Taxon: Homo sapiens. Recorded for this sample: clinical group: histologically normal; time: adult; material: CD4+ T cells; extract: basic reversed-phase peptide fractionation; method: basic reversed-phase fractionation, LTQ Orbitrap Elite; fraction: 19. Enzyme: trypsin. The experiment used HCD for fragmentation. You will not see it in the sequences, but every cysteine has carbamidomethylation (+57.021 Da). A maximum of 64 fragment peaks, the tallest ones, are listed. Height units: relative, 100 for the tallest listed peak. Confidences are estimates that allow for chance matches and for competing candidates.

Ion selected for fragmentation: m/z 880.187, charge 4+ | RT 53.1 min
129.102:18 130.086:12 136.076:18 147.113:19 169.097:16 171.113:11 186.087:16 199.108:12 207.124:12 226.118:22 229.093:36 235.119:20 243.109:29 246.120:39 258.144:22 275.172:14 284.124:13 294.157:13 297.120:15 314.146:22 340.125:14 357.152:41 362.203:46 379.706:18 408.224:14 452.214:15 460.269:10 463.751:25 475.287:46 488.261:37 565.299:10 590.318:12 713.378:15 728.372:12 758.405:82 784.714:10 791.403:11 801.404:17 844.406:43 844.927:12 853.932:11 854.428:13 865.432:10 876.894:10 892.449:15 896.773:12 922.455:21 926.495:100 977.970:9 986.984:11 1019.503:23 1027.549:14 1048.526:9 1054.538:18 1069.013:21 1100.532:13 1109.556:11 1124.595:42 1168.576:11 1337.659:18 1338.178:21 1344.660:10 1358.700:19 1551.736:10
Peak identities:
147.113,y1
275.172,y2
362.203,y3
475.287,y4
590.318,y5
758.405,y7
379.706,y7++
926.495,y9
463.751,y9++
1027.549,y10
1124.595,y11
1358.700,y13
853.932,y16++
922.455,y17++
986.984,y18++
1168.576,y21++
1337.659,y24++
1054.538,y29+++
229.093,b2
357.152,b3
844.406,b8
129.102,y1-H2O
130.086,y1-NH3
258.144,y2-NH3
844.927,y16-H2O++
977.970,y18-H2O++
340.125,b3-NH3
169.097,internal PA
171.113,internal PT-CO
199.108,internal PT
207.124,internal PH-CO
226.118,internal QP
235.119,internal PH
243.109,internal NQ
284.124,internal PAD
294.157,internal HGV
452.214,internal PAPAD
488.261,internal PPHGV
565.299,internal PAPADI
136.076,Imm-Y
854.428,y16++ iso1
First choice: [Carbamyl]-ANQPPHGVPQLSLYEHFNSPHPTPAPADISQK 99%
Formula: C157H233N45O48; Calculated monoisotopic mass: 3516.7175 Da; Cleavages seen: 17 of 31; From protein: Transcription factor 7 (TCF7, P36402); Protein positions: 150-181; Precursor neutral mass: 3516.719 Da; Order not shown by the fragments: A1-N2, P4-V8, P9-L11, S12-Y14, F17-S19, P20-H21, P24-A25, P26-A27